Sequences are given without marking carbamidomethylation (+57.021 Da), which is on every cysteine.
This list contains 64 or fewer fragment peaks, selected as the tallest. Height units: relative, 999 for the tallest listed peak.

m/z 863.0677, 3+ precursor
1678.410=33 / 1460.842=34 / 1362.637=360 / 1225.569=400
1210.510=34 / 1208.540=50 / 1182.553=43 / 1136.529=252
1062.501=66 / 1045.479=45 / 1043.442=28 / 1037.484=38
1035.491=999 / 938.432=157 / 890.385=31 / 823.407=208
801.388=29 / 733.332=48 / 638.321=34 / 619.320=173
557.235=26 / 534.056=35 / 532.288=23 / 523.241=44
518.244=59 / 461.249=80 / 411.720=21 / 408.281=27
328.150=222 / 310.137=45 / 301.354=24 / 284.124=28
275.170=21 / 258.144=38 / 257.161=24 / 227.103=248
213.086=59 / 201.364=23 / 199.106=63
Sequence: [+43.0058]-KLTDHYFNYPETPDGFSAWQK
Match confidence: 85%
Modifications: carbamylation on the N-terminus
Formula: C120H163N29O36
Calculated monoisotopic mass: 2586.1816 Da
Mass error: -0.1 ppm
Bond coverage: 13 of 20
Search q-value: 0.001
Precursor neutral mass: 2586.181 Da
Residues the ladder does not order: L2-H5, F7-N8, P10-E11, G15-F16, Q20-K21
Annotated peaks:
1678.410=33 "none" / 1460.842=34 "none" / 1362.637=360 "y12" / 1225.569=400 "b9"
1210.510=34 "none" / 1208.540=50 "y20 2+" / 1182.553=43 "none" / 1136.529=252 "y10"
1062.501=66 "b8" / 1045.479=45 "b8-NH3" / 1043.442=28 "none" / 1037.484=38 "none"
1035.491=999 "y9" / 938.432=157 "y8" / 890.385=31 "none" / 823.407=208 "y7"
801.388=29 "b6" / 733.332=48 "none" / 638.321=34 "b5" / 619.320=173 "y5"
557.235=26 "none" / 534.056=35 "none" / 532.288=23 "y4" / 523.241=44 "b8-NH3 2+"
518.244=59 "y9 2+" / 461.249=80 "y3" / 411.720=21 "none" / 408.281=27 "none"
328.150=222 "PET internal" / 310.137=45 "PET-H2O internal" / 301.354=24 "none" / 284.124=28 "none"
275.170=21 "y2" / 258.144=38 "y2-NH3" / 257.161=24 "y2-H2O" / 227.103=248 "PE internal"
213.086=59 "PD internal" / 201.364=23 "none" / 199.106=63 "TP internal"

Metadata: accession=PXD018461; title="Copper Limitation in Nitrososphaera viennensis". The biological material was derived from Nitrososphaera viennensis EN76. Sample details: strain: EN76; material: cells; treatment: copper limitation (TETA chelator); time: 13 days; extract: TRIzol protein extract. Enzymatic digestion was performed using trypsin. Analysis was carried out on Q Exactive Plus. Charge deconvolution was applied to those fragments whose charge was readable.